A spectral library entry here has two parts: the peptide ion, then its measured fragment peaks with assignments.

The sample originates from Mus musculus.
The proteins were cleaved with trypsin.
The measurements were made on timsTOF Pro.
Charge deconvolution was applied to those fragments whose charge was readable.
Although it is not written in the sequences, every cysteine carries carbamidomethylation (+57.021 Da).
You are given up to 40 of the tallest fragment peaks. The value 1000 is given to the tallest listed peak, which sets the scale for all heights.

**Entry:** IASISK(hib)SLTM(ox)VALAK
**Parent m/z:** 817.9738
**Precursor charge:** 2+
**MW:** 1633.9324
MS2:
254.146;34 <b3-H2O>
331.237;38 <y3>
357.247;46
367.229;36 <b4-H2O>
402.270;42 <y4>
454.273;22 <b5-H2O>
472.272;43 <b5>
501.343;20 <y5>
537.301;41
569.360;22
573.322;63 <y10-H2O²⁺>
582.367;22
648.378;110 <y6>
668.395;51 <b6-H2O>
683.897;24
685.421;21 <y7-CH4SO>
686.406;133 <b6>
688.376;24
749.421;158 <y7>
755.430;23 <b7-H2O>
761.425;50 <y14²⁺>
767.936;19
798.508;35 <y8-CH4SO>
808.977;23 <p-H2O²⁺>
862.503;138 <y8>
868.508;38 <b8-H2O>
886.521;20 <b8>
950.545;127
951.530;41
952.551;22
1100.668;24
1164.673;125
1232.685;23 <y11-H2O>
1250.705;260 <y11>
1364.789;43
1450.818;218 <y13>
1598.925;25
1619.846;24
1634.937;1000 <p>
1897.063;250
$$$$
Estimated confidence: 90%